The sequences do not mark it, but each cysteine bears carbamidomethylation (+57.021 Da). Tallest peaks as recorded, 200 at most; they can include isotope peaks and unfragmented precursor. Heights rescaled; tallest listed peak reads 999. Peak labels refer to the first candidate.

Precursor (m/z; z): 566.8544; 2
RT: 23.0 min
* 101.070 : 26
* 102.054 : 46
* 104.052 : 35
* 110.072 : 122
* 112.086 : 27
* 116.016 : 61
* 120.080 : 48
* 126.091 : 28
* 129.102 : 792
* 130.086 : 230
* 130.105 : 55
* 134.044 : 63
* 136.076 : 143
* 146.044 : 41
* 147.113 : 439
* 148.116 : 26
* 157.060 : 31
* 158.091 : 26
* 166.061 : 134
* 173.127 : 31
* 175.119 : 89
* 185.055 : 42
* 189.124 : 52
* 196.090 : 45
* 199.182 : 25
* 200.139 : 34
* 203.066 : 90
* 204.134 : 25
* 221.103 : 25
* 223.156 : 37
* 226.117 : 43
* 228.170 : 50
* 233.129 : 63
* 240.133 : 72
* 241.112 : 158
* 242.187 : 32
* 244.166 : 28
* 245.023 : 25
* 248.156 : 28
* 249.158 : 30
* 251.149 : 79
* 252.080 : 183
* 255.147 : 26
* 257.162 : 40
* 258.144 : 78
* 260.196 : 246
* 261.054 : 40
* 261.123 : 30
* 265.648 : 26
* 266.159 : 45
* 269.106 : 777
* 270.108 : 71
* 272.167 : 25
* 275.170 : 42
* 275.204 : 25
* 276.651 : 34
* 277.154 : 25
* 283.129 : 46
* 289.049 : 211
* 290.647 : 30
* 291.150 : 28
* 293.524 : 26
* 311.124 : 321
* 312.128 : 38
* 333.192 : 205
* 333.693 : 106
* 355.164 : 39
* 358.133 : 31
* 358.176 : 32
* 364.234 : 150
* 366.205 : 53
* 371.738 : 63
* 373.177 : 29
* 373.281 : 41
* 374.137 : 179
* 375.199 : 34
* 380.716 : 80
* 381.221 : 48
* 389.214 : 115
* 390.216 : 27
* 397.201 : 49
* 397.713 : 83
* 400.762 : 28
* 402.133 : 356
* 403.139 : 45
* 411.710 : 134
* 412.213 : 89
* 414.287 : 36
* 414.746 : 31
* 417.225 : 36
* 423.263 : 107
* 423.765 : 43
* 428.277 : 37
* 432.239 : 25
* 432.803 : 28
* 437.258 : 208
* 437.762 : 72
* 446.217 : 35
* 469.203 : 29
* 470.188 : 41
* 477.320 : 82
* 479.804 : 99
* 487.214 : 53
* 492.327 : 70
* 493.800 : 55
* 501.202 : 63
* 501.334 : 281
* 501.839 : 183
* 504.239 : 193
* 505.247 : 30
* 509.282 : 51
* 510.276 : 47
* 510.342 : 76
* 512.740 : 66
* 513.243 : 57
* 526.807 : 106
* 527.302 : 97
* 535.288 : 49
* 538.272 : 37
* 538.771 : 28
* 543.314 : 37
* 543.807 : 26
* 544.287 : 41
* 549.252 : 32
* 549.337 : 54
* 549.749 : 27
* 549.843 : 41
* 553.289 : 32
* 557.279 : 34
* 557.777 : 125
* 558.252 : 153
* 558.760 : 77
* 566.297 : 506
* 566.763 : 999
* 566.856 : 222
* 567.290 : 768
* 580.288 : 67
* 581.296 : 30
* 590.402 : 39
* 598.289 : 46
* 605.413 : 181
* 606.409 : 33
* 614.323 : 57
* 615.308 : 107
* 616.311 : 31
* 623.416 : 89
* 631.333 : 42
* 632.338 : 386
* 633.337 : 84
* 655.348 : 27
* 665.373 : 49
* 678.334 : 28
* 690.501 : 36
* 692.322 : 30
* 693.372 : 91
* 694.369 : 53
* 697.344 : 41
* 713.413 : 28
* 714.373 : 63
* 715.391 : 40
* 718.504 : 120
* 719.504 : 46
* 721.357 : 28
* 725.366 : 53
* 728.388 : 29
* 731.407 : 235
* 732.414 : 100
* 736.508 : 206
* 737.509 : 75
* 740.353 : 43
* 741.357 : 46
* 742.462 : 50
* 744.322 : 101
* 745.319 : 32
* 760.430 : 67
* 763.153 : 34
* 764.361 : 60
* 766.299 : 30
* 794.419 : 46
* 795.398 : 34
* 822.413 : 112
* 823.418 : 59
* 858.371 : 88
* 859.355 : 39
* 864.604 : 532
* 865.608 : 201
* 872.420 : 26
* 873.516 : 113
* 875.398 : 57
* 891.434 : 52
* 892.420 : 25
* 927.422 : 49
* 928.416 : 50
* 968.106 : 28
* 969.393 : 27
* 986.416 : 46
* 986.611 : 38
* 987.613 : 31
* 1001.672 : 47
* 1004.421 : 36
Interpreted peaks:
147.113: y1
260.196: y2
373.281: y3
510.342: y4
623.416: y5
736.508: y6
864.604: y7
432.803: y7(2+)
1001.672: y8
501.334: y8(2+)
269.106: b2
397.201: b3
760.430: b6
380.716: b6(2+)
873.516: b7
437.258: b7(2+)
493.800: b8(2+)
129.102: y1-18
130.086: y1-17
242.187: y2-18
492.327: y4-18
241.112: a2
566.856: precursor(2+)
364.234: internal LLH
477.320: internal LLHI
104.052: imm(M)
110.072: imm(H)
130.105: y1-18 13C
148.116: y1 13C
270.108: b2 13C
381.221: b6(2+) 13C
437.762: b7(2+) 13C
501.839: y8(2+) 13C
737.509: y6 13C
865.608: y7 13C
Assignment: MHKLLHILK
Probability: 99%
Other possibilities: none
Neutral mass: 1131.694 Da

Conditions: Sample details: run type: standard. The technique used to fragment the peptides was HCD. No biological sample was used; the peptides were synthesised.